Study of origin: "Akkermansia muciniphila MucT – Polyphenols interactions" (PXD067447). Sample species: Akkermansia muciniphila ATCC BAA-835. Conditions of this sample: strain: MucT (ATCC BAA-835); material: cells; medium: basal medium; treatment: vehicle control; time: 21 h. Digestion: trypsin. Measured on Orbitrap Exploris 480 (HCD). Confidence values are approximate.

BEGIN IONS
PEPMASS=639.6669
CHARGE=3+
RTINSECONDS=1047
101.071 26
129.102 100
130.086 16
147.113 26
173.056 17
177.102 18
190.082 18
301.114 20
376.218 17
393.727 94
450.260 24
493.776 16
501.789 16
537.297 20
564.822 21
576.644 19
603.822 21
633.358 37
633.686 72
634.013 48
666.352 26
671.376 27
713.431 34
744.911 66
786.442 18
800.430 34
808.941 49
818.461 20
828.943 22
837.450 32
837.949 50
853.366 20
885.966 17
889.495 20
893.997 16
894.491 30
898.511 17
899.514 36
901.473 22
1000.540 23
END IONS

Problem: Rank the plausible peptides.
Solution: DGQQFNVKVDARPVSEK
Conf.: firm
Competing matches: none in contention

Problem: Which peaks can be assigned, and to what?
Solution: 129.102 y1-18 | 393.727 y7^2 | 744.911 y13^2 | 808.941 y14^2 | 800.430 y14-17^2 | 671.376 y12^2 | 147.113 y1 | 101.071 immonium Q | 1000.540 y9 | 901.473 y8 | 564.822 y10^2 | 301.114 b3 | 786.442 y7 | 173.056 b2 | 130.086 y1-17
Apparently also in the isolation window: RVVKTEPGYATELVTQK/3 at m/z 640.36, with 376.218 y3 | 713.431 b6 | 818.461 y7 | 889.495 y8